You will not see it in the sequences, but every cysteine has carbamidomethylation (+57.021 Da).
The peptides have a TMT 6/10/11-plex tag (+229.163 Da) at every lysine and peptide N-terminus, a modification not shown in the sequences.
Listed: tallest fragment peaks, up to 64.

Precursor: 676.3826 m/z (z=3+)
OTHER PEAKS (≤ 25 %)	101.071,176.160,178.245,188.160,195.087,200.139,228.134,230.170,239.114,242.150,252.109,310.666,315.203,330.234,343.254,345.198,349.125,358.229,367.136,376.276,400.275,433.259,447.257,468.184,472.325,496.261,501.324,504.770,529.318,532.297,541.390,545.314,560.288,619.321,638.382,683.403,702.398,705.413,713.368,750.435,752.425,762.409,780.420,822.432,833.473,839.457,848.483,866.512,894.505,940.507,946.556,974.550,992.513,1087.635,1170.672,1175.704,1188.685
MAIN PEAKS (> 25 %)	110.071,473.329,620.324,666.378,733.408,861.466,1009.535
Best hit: QFDIQLLTHNDPK - confident
Modifications: only the fixed ones | Monoisotopic mass: 2026.1253 Da | Error: +0.3 ppm | Explained intensity: 68% | Bonds covered: 10 of 12 | Protein match: Glutamate--cysteine ligase regulatory subunit (GCLM, P48507) | Taxon: Homo sapiens | Neutral mass: 2026.126 Da | Stretches of unproven order: F2-D3, N10-D11
Ions assigned: 473.329 is y2+, 620.324 is b3+, 861.466 is b5+, 110.071 is Imm-H, 733.408 is b4+, 230.170 is cleaved tag, 974.550 is b6+, 376.276 is y1+, 839.457 is y5+, 702.398 is y4+, 358.229 is b1+, 1087.635 is b7+, 940.507 is y6+, 833.473 is a5+, 239.114 is int(TH), 252.109 is int(HN), 367.136 is int(HND), 101.071 is Imm-Q, 1170.672 is b8-H2O+, 946.556 is a6+, 468.184 is int(THND), 242.150 is int(IQ), 1188.685 is b8+, 330.234 is a1+, 822.432 is y5-NH3+, 705.413 is a4+

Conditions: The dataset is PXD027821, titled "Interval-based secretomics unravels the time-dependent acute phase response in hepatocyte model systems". Material from Homo sapiens was analysed. Experimental condition: material: secretome (cell culture supernatant). The enzyme used for digestion was trypsin. The mass spectrometer was Q Exactive.